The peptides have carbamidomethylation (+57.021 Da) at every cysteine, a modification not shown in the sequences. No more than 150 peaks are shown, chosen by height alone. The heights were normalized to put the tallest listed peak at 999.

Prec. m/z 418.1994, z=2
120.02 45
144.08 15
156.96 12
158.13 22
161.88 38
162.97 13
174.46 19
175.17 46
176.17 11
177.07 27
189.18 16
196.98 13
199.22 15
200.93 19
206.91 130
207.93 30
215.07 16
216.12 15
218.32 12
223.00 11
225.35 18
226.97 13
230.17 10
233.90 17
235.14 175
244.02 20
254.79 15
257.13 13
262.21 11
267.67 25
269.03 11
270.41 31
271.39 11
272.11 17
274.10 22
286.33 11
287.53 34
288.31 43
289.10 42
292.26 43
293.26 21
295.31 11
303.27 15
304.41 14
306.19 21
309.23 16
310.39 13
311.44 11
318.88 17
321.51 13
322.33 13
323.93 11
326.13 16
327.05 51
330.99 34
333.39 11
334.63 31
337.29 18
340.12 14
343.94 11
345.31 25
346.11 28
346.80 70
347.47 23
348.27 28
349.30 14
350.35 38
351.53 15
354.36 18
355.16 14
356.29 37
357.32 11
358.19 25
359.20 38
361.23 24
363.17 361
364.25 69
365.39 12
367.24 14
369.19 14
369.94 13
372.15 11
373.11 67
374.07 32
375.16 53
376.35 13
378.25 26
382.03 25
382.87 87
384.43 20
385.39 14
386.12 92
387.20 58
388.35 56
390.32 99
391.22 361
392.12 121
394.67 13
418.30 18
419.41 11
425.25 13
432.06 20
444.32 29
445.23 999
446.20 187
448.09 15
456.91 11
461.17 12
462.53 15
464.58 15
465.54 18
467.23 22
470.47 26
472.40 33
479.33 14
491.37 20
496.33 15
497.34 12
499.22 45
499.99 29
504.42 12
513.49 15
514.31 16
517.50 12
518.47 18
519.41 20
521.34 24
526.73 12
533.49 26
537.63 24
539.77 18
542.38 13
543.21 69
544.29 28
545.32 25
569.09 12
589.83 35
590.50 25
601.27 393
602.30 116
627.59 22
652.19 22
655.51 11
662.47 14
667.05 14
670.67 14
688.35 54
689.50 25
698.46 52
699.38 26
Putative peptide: M[+15.9949]AGDGGRR (55%) / M[+15.9949]ADGGGRR (20%)
The order of two neighbouring residues is in doubt.
Observed mass: 834.384 Da
What each peak is for the leading candidate:
445.23 → y4
363.17 → a4
391.22 → b4
446.20 → y4 isotope
392.12 → b4 isotope
688.35 → y7
175.17 → y1
689.50 → y7 isotope
158.13 → y1-NH3

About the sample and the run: The biological material was derived from Oryza sativa. Experimental condition: strain: Zhonghua 11 (japonica); material: seedlings; extract: anti-FLAG immunoprecipitation, in-gel trypsin digest. The peptides were measured on LTQ Orbitrap Velos. Fragment tolerance: 0.5 m/z.